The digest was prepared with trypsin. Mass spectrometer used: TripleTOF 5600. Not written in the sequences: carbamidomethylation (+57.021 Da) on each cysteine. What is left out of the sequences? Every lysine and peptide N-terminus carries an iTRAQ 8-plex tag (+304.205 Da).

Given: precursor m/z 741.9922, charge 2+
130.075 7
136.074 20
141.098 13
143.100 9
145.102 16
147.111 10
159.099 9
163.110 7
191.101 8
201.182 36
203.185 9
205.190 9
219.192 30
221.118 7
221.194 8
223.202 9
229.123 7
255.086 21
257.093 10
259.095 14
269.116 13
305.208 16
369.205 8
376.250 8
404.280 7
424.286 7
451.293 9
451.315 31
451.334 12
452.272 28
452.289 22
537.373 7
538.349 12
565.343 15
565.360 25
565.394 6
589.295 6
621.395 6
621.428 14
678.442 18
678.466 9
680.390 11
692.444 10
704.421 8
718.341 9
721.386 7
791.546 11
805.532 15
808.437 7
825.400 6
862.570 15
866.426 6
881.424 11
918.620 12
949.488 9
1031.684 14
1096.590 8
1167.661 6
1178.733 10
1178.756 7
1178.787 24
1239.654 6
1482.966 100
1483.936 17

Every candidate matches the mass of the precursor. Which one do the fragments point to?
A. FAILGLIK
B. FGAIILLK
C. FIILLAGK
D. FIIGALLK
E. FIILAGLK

Which one? E, FIILAGLK. A count of matched b and y ions gives 2 for A, 2 for B, 7 for C, 6 for D and 9 for E.

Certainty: very strong
Interpreted peaks: 424.286 [a1], 451.293 [y6-NH3++], 451.315 [y1], 452.289 [b1], 537.373 [a2], 565.360 [b2], 621.428 [y3], 678.442 [b3], 692.444 [y4], 791.546 [b4], 805.532 [y5], 862.570 [b5], 918.620 [y6]